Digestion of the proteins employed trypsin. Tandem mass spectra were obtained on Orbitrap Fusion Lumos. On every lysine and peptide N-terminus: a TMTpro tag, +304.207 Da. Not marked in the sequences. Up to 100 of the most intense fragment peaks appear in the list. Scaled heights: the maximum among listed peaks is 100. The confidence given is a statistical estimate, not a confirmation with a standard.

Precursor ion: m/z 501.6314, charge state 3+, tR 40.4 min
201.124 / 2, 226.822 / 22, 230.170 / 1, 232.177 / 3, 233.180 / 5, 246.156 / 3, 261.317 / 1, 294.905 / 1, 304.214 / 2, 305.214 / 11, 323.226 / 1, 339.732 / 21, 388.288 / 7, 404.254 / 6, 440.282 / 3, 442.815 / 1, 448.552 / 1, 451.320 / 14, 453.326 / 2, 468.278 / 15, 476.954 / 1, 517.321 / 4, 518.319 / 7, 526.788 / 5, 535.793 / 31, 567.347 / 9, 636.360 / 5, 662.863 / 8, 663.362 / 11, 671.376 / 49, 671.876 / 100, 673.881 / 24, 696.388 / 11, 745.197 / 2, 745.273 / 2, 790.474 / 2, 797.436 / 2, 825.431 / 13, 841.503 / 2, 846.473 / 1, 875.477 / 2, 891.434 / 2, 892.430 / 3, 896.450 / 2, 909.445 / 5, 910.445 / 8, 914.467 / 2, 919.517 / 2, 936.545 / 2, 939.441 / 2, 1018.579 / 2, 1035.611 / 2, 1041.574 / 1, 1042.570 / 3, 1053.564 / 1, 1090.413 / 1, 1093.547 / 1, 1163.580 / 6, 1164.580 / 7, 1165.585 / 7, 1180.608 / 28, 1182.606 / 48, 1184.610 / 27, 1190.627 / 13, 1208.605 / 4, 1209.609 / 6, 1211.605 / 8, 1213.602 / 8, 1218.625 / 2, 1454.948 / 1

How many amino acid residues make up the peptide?
7 residues in total.

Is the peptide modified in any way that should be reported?
No modification to report.

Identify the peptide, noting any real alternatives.
YVEEARK 99%

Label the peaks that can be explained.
{"y2++": 304.214, "cleaved tag": 305.214, "y3++": 339.732, "y4++": 404.254, "a1": 440.282, "y1": 451.320, "b1": 468.278, "b6++": 526.788, "b2": 567.347, "b3": 696.388, "y4-NH3": 790.474, "a4": 797.436, "b4": 825.431, "y5-NH3": 919.517, "y5": 936.545, "y6-NH3": 1018.579, "y6": 1035.611}

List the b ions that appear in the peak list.
b1, b2, b3, b4 and b6.